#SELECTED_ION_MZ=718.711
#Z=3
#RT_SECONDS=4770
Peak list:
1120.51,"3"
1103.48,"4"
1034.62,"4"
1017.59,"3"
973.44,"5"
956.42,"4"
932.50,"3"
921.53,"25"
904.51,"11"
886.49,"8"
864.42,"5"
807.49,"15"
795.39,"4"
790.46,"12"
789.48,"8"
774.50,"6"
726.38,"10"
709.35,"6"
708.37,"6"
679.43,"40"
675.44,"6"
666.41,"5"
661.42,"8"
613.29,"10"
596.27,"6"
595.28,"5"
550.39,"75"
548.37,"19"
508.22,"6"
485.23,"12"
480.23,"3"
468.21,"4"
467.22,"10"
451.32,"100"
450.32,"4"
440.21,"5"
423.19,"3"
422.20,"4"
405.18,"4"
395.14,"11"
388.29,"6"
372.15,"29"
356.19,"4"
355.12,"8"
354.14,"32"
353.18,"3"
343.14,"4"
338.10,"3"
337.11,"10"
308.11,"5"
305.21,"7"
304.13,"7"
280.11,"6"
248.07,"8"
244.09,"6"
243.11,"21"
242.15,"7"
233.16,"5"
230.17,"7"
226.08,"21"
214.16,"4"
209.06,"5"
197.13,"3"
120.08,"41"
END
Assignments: 451.32: y1, 550.39: y2, 679.43: y3, 807.49: y4, 921.53: y5, 1034.62: y6, 244.09: b2, 372.15: b3, 485.23: b4, 613.29: b5, 726.38: b6, 973.44: b8, 1120.51: b9, 661.42: y3-H2O, 789.48: y4-H2O, 790.46: y4-NH3, 904.51: y5-NH3, 1017.59: y6-NH3, 226.08: b2-H2O, 354.14: b3-H2O, 355.12: b3-NH3, 467.22: b4-H2O, 468.21: b4-NH3, 595.28: b5-H2O, 596.27: b5-NH3, 708.37: b6-H2O, 709.35: b6-NH3, 795.39: b7-H2O, 956.42: b8-NH3, 1103.48: b9-NH3, 214.16: QL-CO internal, 242.15: QL internal, 243.11: NQ internal, 248.07: SC(cam) internal, 280.11: C(cam)F-CO internal, 308.11: C(cam)F internal, 356.19: NQL internal, 395.14: SC(cam)F internal, 508.22: LSC(cam)F internal, 120.08: Imm-F, 305.21: tag ion
Match: ENQLQLSC(cam)FINQEVK(tmtpro)
Reliability: 0.99
PTMs: carbamidomethylation on C8 and a TMTpro tag on K15; Formula: C87[13C]7H153N23[15N]2O30S; Theoretical neutral mass: 2153.1111 Da; Explained intensity: 83%; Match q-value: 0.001; Protein match: Ubiquitin carboxyl-terminal hydrolase (Usp14, Q5U2N2); Position in protein: 270-284; Neutral mass: 2153.111 Da

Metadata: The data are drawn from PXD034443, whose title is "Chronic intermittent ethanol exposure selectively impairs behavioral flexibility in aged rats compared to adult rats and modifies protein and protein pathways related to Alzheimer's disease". Organism(s): Rattus norvegicus. The sample: material: hippocampus; time: young adult (8 weeks old at start); tmt mix: ethanol gavage and water gavage rats; fraction: 21. Proteins were proteolysed with trypsin. Instrument = Q Exactive HF.